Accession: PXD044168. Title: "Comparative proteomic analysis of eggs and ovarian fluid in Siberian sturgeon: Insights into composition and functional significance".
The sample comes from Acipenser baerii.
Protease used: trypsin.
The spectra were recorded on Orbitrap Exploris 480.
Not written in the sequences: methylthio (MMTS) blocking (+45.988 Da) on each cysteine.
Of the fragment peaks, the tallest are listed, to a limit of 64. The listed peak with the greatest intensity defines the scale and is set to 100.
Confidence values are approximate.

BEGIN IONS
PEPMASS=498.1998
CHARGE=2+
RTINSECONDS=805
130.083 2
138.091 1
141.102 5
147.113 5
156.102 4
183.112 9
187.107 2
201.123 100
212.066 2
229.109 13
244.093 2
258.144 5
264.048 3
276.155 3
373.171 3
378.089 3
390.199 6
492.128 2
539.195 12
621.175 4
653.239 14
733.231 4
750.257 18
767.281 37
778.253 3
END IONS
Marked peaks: [(147.113, "y(1)"), (276.155, "y(2)"), (390.199, "y(3)"), (539.195, "y(4)"), (653.239, "y(5)"), (767.281, "y(6)"), (258.144, "y(2)-H2O"), (373.171, "y(3)-NH3"), (750.257, "y(6)-NH3"), (201.123, "a(2)"), (244.093, "internal NE"), (264.048, "internal NC"), (378.089, "internal NNC")]
Proposed peptide: DLNNCNEK
Certainty: confident, 99%
Modifications: only the fixed ones
Molecular formula: C37H62N12O16S2
Calculated mass: 994.3848 Da
Explained intensity: 81%
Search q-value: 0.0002
Order not shown by the fragments: D1-L2